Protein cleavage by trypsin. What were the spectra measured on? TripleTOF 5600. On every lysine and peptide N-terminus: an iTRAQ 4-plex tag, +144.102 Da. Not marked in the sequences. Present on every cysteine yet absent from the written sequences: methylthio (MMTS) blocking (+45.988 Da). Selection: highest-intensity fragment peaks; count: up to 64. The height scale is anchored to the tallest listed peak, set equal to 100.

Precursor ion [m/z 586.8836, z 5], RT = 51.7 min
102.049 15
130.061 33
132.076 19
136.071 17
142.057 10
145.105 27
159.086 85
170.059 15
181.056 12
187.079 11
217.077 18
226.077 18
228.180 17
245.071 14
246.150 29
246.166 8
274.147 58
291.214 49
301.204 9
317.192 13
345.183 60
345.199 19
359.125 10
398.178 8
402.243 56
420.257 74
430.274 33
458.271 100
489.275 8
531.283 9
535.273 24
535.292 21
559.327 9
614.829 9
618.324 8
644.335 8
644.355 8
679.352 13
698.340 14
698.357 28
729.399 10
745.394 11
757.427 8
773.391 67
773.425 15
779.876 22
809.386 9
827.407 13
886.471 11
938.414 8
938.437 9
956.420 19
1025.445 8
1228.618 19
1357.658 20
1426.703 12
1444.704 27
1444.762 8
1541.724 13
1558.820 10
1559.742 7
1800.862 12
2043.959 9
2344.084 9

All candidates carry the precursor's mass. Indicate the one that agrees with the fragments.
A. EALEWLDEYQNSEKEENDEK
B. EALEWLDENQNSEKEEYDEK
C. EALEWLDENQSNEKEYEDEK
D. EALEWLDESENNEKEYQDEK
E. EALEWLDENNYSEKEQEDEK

Option B.

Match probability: 99%
Fragment ions:
b1 274.147
y1 291.214
a2 317.192
b2 345.183
y2-H2O 402.243
y2 420.257
a3 430.274
b3 458.271
internal-SEK 489.275
y3 535.292
y7++ 614.829
internal-SEKE 618.324
y8++ 679.352
y4 698.340
a5 745.394
b5 773.391
y10++ 779.876
y5-H2O 809.386
b6 886.471
y6-H2O 938.414
y6 956.420
y7 1228.618
y8 1357.658
y9-H2O 1426.703
y9 1444.704
y10-NH3 1541.724
y12 1800.862
y16 2344.084